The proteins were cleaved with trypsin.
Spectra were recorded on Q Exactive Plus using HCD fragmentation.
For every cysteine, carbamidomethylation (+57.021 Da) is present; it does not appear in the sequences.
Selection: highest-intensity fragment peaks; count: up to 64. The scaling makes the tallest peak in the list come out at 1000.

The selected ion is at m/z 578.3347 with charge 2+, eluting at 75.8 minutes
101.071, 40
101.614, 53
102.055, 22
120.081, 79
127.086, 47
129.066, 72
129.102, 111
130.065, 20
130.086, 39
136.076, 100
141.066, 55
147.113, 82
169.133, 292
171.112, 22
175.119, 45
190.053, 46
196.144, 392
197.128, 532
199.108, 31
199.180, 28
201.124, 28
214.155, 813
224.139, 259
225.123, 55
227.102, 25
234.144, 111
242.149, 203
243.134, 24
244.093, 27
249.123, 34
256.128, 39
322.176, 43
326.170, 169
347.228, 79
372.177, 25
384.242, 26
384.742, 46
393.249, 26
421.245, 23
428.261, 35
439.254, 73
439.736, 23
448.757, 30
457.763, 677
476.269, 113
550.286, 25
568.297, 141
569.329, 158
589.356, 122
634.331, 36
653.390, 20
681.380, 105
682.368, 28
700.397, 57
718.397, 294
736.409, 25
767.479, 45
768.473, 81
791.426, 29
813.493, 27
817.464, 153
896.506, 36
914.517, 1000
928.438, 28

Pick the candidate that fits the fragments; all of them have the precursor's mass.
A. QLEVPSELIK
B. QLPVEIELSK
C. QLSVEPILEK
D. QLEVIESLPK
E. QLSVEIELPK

B, sequence QLPVEIELSK. Matched b and y ions stand at 6 for A, 10 for B, 4 for C, 5 for D and 4 for E.

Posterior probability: 0.99
What each peak is: y1 = 147.11, y2 = 234.14, y3 = 347.23, y4 = 476.27, y5 = 589.36, y6 = 718.40, y7 = 817.46, y8 = 914.52, y8(2+) = 457.76, b2 = 242.15, y1-H2O = 129.10, y1-NH3 = 130.09, y8-H2O = 896.51, y8-H2O(2+) = 448.76, b2-H2O = 224.14, b2-NH3 = 225.12, b3-NH3 = 322.18, b4-NH3 = 421.25, b5-NH3 = 550.29, b7-H2O = 791.43, a1 = 101.07, a2 = 214.16, parent-H2O(2+) = 569.33, internal-PV-CO = 169.13, internal-PV = 197.13, internal-LS = 201.12, internal-EI = 243.13, internal-PVE = 326.17, internal-EIE = 372.18, internal-LPVE = 439.25, internal-PVEIE = 568.30, internal-PVEIEL = 681.38, imm. E = 102.06